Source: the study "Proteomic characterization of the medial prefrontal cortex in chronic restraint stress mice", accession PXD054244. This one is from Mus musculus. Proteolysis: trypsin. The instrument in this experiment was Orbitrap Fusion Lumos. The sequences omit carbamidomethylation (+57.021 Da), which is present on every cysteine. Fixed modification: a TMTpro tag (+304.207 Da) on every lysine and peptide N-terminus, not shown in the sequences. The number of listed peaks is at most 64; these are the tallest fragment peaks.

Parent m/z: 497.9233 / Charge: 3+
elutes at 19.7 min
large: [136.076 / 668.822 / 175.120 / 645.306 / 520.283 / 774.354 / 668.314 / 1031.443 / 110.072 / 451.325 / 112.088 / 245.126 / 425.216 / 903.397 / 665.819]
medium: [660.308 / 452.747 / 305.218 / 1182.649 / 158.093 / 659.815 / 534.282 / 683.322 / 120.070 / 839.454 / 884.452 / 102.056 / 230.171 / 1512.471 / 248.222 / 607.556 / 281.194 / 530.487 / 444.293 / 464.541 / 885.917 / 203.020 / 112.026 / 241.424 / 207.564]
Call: RQEEGYYSR
Conf.: 0.99
Modifications: only the fixed ones | Theoretical neutral mass: 1490.7438 Da | Mass error: +2.8 ppm | Share of listed intensity explained: 47% | Backbone bonds with an ion: 7 of 8 | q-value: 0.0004 | From protein: Afadin (Afdn, Q9QZQ1) | Location: 1649-1657 | Protein's organism: Mus musculus | Precursor neutral mass: 1490.748 Da
Identified fragments: 136.076 -> immonium Y, 175.120 -> y1, 645.306 -> y5, 774.354 -> y6, 1031.443 -> y8, 112.088 -> immonium R-17, 245.126 -> y2-17, 425.216 -> y3, 903.397 -> y7, 452.747 -> b5^2, 305.218 -> whole tag, 158.093 -> y1-17, 534.282 -> b6^2, 102.056 -> immonium E